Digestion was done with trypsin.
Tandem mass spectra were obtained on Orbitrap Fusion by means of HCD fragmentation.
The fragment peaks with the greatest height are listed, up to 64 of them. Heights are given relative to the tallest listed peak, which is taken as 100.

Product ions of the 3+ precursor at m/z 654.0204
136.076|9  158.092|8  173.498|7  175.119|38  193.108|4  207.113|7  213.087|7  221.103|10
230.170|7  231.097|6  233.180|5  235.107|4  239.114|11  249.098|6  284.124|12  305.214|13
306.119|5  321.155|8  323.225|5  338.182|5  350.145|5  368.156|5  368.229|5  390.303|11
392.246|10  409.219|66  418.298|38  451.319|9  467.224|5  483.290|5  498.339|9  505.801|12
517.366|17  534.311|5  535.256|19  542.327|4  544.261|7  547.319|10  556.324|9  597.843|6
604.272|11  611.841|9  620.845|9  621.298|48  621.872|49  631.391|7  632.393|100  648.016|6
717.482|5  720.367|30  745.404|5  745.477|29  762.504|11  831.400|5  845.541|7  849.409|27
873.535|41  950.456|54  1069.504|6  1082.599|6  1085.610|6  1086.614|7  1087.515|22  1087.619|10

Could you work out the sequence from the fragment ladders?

Precursor m/z 654.0204 at 3+ works out to 1959.039 Da neutral mass.

From a start of water plus a proton (19.018), the y ions read from the C-terminal end:
y1 175.119: +156.101 = R
y2 338.182: +163.063 = Y
y3 409.219: +71.037 = A
y5 621.298: +212.079 = possibly D + P (order not shown)
y6 720.367: +99.069 = V
y7 849.409: +129.042 = E
y8 950.456: +101.047 = T
y9 1087.515: +137.059 = H
Going from the last y ion to the whole peptide (MH+): 872.53 = an unread stretch

The b series goes from the N-terminus, and its starting value is a proton (1.007):
b1 418.298: +417.291 = L/I with the terminal +304.21
b2 517.366: +99.068 = V
b3 632.393: +115.027 = D
b4 745.477: +113.084 = L/I
b5 873.535: +128.058 = Q

That gives (tmtpro)-LVDLQHTEV[212.079]AYR; these steps do not settle the rest. Any L could be I.

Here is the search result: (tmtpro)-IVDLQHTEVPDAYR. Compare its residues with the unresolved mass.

PD accounts for the 212.079 gap (calc. 212.080).
The peptide's calculated mass is 1959.039 Da.

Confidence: secure
Annotated peaks: 632.39 is b3, 409.22 is y3, 950.46 is y8, 621.30 is y5, 873.54 is b5, 175.12 is y1, 418.30 is b1, 720.37 is y6, 745.48 is b4, 849.41 is y7, 1087.52 is y9, 535.26 is y9-18^2+, 517.37 is b2, 305.21 is intact tag, 505.80 is b6^2+, 284.12 is internal-PDA, 604.27 is y5-17, 239.11 is internal-HT, 390.30 is a1, 547.32 is b7-18^2+, 221.10 is internal-HT-18, 611.84 is b8-18^2+, 136.08 is imm Y, 556.32 is b7^2+, 620.85 is b8^2+, 158.09 is y1-17, 321.16 is y2-17, 207.11 is internal-AY-28, 544.26 is y9^2+, 213.09 is internal-PD, 845.54 is a5, 648.02 is precursor-18^3+, 1069.50 is y9-18, 231.10 is internal-TE, 350.15 is internal-HTE-18, 717.48 is a4, 368.16 is internal-HTE, 467.22 is internal-HTEV, 831.40 is y7-18, 338.18 is y2, 235.11 is internal-AY